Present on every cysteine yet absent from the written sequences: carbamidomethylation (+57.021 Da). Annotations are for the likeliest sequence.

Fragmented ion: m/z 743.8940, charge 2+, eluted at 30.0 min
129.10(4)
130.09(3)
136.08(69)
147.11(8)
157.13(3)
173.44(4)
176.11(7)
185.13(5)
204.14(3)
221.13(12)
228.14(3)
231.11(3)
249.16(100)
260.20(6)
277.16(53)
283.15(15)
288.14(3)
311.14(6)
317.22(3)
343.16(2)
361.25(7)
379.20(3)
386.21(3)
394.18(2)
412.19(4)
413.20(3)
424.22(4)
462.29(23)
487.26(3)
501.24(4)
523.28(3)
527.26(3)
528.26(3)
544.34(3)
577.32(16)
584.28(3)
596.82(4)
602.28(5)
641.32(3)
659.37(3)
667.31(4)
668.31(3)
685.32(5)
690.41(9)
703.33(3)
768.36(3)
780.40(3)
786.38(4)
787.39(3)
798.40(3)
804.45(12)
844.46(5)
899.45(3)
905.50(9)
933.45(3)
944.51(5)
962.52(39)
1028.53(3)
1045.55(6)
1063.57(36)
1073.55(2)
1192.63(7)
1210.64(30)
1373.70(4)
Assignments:
mz,ion
249.16,a2
136.08,imm(Y)
277.16,b2
962.52,y9
1063.57,y10
1210.64,y11
462.29,y4
577.32,y5
283.15,YF-CO internal
804.45,y7
905.50,y8
690.41,y6
147.11,y1
361.25,y3
1192.63,y11-H2O
311.14,YF internal
1045.55,y10-H2O
260.20,y2
944.51,y9-H2O
129.10,y1-H2O
1373.70,y12
424.22,b3
596.82,y11-H2O^2+
412.19,YFT internal
130.09,y1-NH3
523.28,y10-H2O^2+
386.21,GTNL internal
228.14,NL internal
394.18,YFT-H2O internal
343.16,NLD internal
Candidate sequences: {"IYFTGTNLDTTIK": "99%"}
Calculated monoisotopic mass: 1485.7715 Da
Precursor mass error: +1.3 ppm
Explained intensity: 80%
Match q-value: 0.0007
From protein: DNA polymerase III, beta subunit (dnaN, D5RFT5)
Protein's organism: Fusobacterium nucleatum

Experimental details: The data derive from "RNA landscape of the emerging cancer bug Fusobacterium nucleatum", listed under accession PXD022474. The biological material was derived from Fusobacterium nucleatum subsp. nucleatum ATCC 23726. Conditions of this sample: strain: ATCC 23726. Digested with trypsin. MS/MS on Orbitrap Fusion, fragmentation by HCD.